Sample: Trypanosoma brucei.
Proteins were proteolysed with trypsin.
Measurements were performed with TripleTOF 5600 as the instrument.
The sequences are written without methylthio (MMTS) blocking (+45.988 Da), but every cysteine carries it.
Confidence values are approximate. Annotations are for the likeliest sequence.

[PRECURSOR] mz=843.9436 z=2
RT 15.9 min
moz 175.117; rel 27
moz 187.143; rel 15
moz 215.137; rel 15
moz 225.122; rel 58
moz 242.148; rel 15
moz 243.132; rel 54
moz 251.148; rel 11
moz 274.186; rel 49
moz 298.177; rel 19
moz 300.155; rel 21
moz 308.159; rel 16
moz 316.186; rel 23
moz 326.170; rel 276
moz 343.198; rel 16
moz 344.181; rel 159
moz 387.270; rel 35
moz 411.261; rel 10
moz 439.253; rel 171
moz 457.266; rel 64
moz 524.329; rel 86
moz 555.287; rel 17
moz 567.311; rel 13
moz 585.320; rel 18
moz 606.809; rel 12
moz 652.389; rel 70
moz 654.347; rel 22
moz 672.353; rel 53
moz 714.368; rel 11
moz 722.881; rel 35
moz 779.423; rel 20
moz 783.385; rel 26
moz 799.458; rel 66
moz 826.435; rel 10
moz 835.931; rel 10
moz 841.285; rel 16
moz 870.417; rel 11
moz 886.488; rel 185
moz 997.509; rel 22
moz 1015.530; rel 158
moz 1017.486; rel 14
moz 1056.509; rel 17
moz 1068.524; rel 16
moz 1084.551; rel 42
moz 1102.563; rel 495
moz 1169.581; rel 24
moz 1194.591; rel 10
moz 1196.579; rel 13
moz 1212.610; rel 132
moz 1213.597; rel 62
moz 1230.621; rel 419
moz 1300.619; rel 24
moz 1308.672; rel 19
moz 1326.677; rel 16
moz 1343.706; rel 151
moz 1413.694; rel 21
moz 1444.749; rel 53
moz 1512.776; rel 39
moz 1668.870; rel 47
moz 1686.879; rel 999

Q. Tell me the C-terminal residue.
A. Arginine, R.

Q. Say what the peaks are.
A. 1686.879 [parent] | 1102.563 [y9] | 1230.621 [y10] | 326.170 [b3-H2O] | 886.488 [y7] | 439.253 [b4-H2O] | 344.181 [b3] | 1015.530 [y8] | 1343.706 [y11] | 1212.610 [y10-H2O] | 524.329 [y4] | 652.389 [y5] | 799.458 [y6] | 457.266 [b4] | 1213.597 [y10-NH3] | 225.122 [b2-H2O] | 243.132 [b2] | 672.353 [b6] | 1444.749 [y12] | 274.186 [y2] | 1084.551 [y9-H2O] | 1512.776 [b13] | 387.270 [y3] | 722.881 [y12^2] | 175.117 [y1] | 783.385 [b7-H2O] | 1300.619 [b11] | 316.186 [a3] | 654.347 [b6-H2O] | 997.509 [y8-H2O] | 1413.694 [b12] | 779.423 [y13^2] | 585.320 [b5] | 1326.677 [y11-NH3] | 343.198 [int TLQ] | 242.148 [int LQ] | 215.137 [a2] | 1017.486 [b9-H2O] | 567.311 [b5-H2O] | 606.809 [y10-H2O^2] | 870.417 [b8-H2O] | 251.148 [int HI] | 714.368 [y12-NH3^2]

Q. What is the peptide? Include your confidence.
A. {"[Acetyl]-SLTLQSESFQHIVR": "secure"}

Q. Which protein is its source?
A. 40S ribosomal protein S18, putative (Tb10.70.1730, Q38B69), residues 2 to 15.

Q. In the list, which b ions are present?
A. b2, b3, b4, b5, b6, b11, b12 and b13.